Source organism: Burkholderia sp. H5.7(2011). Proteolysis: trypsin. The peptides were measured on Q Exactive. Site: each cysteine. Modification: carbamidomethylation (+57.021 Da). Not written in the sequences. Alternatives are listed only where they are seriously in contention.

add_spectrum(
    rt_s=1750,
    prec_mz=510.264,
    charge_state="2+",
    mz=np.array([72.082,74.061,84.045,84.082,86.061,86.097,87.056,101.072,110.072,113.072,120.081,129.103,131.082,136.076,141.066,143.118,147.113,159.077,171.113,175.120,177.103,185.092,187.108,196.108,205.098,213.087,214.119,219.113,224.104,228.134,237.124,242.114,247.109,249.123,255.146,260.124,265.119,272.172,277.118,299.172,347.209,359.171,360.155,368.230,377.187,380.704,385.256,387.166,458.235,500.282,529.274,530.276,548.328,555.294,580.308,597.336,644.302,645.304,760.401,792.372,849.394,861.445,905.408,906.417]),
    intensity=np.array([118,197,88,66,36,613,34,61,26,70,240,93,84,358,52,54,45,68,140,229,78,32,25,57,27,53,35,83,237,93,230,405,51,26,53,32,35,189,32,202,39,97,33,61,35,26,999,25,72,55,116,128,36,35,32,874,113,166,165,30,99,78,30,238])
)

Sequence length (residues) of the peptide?
Its length is 9 residues.

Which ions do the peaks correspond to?
y1 at 175.120, y3 at 385.256, y4 at 500.282, y5 at 597.336, y5^2 at 299.172, y6 at 760.401, y6^2 at 380.704, y7 at 861.445, b2 at 159.077, b3 at 260.124, y3-NH3 at 368.230, y5-NH3 at 580.308, b2-H2O at 141.066, b3-H2O at 242.114, a2 at 131.082, int. PD-CO at 185.092, int. PD at 213.087, int. TY-CO at 237.124, int. TY-H2O at 247.109, int. TY at 265.119, immonium T at 74.061, immonium L/I at 86.097, immonium Y at 136.076

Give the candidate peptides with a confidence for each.
GTTYPDPIR, very high, 98%

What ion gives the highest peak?
The peak at m/z 385.256 is y3: the last 3 residues (PIR), charge 1+.

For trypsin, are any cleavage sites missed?
The peptide contains none.

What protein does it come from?
Pyridoxine 5'-phosphate synthase (pdxJ, A0A8I1AXV1, Burkholderia cepacia), residues 28 to 36 (other genes whose proteins hold it: 1).